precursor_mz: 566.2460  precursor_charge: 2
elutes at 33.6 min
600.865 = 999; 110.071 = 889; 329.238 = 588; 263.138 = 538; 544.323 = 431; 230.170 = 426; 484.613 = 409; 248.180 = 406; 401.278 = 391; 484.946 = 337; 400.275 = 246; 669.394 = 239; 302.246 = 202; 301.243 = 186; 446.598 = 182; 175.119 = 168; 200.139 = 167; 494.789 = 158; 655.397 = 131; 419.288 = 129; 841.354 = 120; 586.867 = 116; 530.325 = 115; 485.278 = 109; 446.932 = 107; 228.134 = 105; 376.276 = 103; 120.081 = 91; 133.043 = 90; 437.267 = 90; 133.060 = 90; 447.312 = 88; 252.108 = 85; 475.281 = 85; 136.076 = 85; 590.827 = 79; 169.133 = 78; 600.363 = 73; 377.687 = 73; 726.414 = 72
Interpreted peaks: nothing assigned
Call: unassigned

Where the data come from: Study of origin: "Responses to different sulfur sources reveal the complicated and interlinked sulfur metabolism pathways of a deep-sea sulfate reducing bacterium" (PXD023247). Source organism: Oceanidesulfovibrio marinus. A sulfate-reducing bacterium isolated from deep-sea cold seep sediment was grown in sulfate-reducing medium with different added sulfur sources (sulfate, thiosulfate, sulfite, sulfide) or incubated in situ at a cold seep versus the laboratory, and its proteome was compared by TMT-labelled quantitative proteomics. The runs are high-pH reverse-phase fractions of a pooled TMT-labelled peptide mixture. The sample: run type: fraction series; strain: CS1; material: cells. For digestion, trypsin was used. The instrument in this experiment was Q Exactive Plus; ions were fragmented by HCD.